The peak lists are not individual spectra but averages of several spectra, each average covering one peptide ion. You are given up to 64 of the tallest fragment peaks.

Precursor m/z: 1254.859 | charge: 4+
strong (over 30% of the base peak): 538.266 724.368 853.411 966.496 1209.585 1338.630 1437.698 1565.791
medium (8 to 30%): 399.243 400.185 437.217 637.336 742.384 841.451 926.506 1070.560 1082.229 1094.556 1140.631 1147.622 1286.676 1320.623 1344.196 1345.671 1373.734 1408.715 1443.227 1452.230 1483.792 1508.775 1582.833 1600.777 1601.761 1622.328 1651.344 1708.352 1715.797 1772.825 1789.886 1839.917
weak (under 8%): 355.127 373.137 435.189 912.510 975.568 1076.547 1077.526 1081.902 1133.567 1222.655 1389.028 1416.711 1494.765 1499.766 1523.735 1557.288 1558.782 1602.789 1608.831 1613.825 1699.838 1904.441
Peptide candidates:
1. WLVVDEVTQPTKEITLEAARYEDESLN[Deamidated]LGDYVEDQIESVTFDR, high
Molecular formula: C221H339N53O80; Calculated mass: 5015.4088 Da; From protein: Transcription termination/antitermination protein NusA (nusA, P0AFF6); Order not fixed by the main ion series: W1-V3, V4-E6, T8-Q9, P10-R20, Y21-E22, N27-L28, D30-Y31, F41-R43
Labelled peaks:
mz,ion
355.127,int(EDQ-H2O)
373.137,int(EDQ)
399.243,b3
435.189,int(GDYV)
437.217,y3
538.266,y4
637.336,y5
724.368,y6
742.384,b6
841.451,b7
853.411,y7
966.496,y8
1070.560,b9
1076.547,y9-H2O
1077.526,y9-NH3
1082.229,b28 3+
1094.556,y9
1140.631,b20 2+
1209.585,y10
1286.676,b22 2+
1320.623,y11-H2O
1338.630,y11
1344.196,b23 2+
1408.715,b24 2+
1437.698,y12
1443.227,b25-H2O 2+
1452.230,b25 2+
1499.766,b26-H2O 2+
1508.775,b26 2+
1557.288,b27-H2O 2+
1613.825,b28-H2O 2+
1651.344,b29 2+
1699.838,b30-H2O 2+
1715.797,y14
1772.825,y15
1839.917,b32 2+
1904.441,b33 2+

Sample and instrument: The sample under study is from Escherichia coli. Spectra were acquired by HCD fragmentation.